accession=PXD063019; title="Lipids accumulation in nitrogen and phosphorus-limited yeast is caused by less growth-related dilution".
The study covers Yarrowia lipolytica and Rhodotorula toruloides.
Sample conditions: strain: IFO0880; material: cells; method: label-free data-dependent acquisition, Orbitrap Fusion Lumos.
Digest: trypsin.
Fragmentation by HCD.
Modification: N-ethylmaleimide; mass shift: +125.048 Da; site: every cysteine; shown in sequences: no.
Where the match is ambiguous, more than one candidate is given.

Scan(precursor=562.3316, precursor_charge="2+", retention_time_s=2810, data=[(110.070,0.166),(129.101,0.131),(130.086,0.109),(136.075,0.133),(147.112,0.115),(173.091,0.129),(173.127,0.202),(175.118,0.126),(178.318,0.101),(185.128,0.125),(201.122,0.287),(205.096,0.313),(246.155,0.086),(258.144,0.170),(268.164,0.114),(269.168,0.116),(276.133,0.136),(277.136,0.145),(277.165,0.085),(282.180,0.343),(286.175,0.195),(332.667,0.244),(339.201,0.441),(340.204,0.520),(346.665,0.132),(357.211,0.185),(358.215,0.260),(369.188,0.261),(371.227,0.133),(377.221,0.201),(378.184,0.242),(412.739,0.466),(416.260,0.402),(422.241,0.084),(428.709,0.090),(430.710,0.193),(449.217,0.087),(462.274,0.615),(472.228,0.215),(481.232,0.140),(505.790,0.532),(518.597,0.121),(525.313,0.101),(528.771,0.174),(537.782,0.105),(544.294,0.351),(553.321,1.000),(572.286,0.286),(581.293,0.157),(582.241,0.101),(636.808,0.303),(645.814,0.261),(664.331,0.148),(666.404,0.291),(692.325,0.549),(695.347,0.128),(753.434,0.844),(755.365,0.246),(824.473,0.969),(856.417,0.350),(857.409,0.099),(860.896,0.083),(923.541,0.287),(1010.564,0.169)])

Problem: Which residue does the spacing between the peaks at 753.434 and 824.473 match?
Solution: Spacing 71.039 -> alanine (A), residue mass 71.037.

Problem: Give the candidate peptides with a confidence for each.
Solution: LSVASLHGLAR
Match confidence: 99%

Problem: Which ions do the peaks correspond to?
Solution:
175.118 → y1
246.155 → y2
416.260 → y4
553.321 → y5
277.165 → y5²⁺
666.404 → y6
753.434 → y7
377.221 → y7²⁺
824.473 → y8
412.739 → y8²⁺
923.541 → y9
462.274 → y9²⁺
1010.564 → y10
505.790 → y10²⁺
201.122 → b2
371.227 → b4
282.180 → b3-H2O
173.127 → a2
185.128 → internal-LA
258.144 → internal-SVA
110.070 → immonium H
Apparently also in the isolation window: RPDWHPATLSEVTDDHIQK/4 at m/z 562.03, with y1 147.112, b3 369.188, y4 525.313, b5 692.325, y6 755.365, y7 856.417